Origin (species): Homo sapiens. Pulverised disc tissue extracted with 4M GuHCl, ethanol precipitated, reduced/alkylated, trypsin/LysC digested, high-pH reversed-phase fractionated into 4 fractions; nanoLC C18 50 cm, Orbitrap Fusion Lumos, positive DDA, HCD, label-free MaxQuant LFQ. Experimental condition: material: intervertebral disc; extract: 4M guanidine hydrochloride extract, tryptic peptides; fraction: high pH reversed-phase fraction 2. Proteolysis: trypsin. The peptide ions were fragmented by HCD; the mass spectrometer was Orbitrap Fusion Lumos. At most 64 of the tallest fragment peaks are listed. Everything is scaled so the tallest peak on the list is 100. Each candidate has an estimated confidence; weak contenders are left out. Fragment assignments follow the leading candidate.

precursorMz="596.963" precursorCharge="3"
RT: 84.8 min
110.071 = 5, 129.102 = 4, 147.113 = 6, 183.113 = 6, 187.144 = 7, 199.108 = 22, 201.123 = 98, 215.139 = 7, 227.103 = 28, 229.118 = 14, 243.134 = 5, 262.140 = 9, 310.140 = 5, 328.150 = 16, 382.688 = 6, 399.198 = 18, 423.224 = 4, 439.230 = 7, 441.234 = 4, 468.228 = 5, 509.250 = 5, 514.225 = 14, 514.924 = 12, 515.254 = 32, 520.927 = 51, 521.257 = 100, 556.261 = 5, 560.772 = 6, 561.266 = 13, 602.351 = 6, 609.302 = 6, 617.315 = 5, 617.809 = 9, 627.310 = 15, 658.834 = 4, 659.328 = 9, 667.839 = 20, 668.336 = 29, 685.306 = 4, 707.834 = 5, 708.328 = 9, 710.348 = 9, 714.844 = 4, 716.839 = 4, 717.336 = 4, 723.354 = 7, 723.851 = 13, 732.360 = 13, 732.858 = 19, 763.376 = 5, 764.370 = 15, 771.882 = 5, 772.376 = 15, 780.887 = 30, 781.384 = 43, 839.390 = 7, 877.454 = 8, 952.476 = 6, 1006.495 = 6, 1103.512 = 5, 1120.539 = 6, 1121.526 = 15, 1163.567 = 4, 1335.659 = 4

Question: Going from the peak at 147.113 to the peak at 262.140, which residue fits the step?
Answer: That is a gap of 115.027, so it matches asparagine (N) with deamidation (residue mass 115.027).

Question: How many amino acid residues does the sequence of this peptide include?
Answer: Residues: 15.

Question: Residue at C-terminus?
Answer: Lysine, symbol K.

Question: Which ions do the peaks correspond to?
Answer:
mz,ion
147.11,y1+ +K
262.14,y2+ +N[Deamidated]
399.20,y3+ +H
514.23,y4+ +D
627.31,y5+ +L
764.37,y6+ +H
382.69,y6++
877.45,y7+ +L
439.23,y7++
1006.50,y8+ +E
1120.54,y9+ +N
560.77,y9++
617.32,y10++ +L
667.84,y11++ +T
732.36,y12++ +E
780.89,y13++ +P
520.93,y13+++
229.12,b2+ +DL
556.26,b5+ +PET
129.10,y1-H2O+
609.30,y5-H2O+
1103.51,y9-NH3+
658.83,y11-H2O++
659.33,y11-NH3++
723.35,y12-H2O++
723.85,y12-NH3++
771.88,y13-H2O++
772.38,y13-NH3++
201.12,a2+
187.14,internal TL-CO
199.11,internal PE-CO
215.14,internal TL
227.10,internal PE
243.13,internal EL
310.14,internal PET-H2O
328.15,internal PET
441.23,internal LPET
110.07,Imm-H
668.34,y11++ isotope
732.86,y12++ isotope
781.38,y13++ isotope

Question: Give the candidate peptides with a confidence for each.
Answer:
1. DLPETLNELHLDHN[Deamidated]K (99%)